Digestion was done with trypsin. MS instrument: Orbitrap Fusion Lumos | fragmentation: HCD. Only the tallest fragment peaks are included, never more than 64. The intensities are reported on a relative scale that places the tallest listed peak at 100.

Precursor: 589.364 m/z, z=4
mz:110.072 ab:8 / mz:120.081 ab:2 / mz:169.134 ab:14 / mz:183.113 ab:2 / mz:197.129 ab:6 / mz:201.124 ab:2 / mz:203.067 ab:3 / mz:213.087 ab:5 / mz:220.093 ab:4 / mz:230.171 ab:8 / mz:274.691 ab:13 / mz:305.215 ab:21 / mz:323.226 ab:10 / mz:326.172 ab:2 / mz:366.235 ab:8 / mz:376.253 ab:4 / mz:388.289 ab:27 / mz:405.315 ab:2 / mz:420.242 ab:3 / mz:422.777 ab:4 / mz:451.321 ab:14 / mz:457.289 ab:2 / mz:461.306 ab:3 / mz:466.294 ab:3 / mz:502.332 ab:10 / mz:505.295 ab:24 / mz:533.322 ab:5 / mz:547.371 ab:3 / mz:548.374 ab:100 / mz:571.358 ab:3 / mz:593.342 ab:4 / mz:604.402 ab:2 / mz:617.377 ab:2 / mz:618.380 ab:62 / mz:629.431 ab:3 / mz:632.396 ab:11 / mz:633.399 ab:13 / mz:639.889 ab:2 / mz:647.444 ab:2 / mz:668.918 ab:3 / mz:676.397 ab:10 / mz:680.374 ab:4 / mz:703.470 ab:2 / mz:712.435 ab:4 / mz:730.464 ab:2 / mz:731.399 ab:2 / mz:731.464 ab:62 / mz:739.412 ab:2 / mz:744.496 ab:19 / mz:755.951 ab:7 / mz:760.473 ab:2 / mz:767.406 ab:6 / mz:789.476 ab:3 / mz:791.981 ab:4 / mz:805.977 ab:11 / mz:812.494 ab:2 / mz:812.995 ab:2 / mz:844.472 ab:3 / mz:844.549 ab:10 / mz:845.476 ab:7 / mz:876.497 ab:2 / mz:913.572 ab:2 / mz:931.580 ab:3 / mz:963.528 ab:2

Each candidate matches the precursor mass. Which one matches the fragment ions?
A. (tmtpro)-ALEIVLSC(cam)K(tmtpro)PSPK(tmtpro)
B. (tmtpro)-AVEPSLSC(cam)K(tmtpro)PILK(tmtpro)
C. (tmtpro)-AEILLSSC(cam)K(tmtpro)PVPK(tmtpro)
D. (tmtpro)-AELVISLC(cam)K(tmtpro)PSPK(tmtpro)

Pick C, (tmtpro)-AEILLSSC(cam)K(tmtpro)PVPK(tmtpro). Matched b and y ions stand at 7 for A, 2 for B, 16 for C and 7 for D.

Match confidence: almost certain
Interpreted peaks: 169.134 is int(PV-CO); 183.113 is int(LS-H2O); 197.129 is int(PV); 201.124 is int(LS); 274.691 is y2 2+; 305.215 is tag ion; 376.253 is b1; 451.321 is y1; 505.295 is b2; 548.374 is y2; 593.342 is int(C(cam)K(tmtpro)); 618.380 is b3; 629.431 is y3-H2O; 647.444 is y3; 668.918 is y6 2+; 680.374 is int(SC(cam)K(tmtpro)); 703.470 is a4; 712.435 is y7 2+; 731.464 is b4; 744.496 is y4; 755.951 is y8 2+; 767.406 is int(SSC(cam)K(tmtpro)); 805.977 is b9 2+; 812.494 is y9 2+; 812.995 is y9 2+ M+1; 844.549 is b5; 913.572 is b6-H2O; 931.580 is b6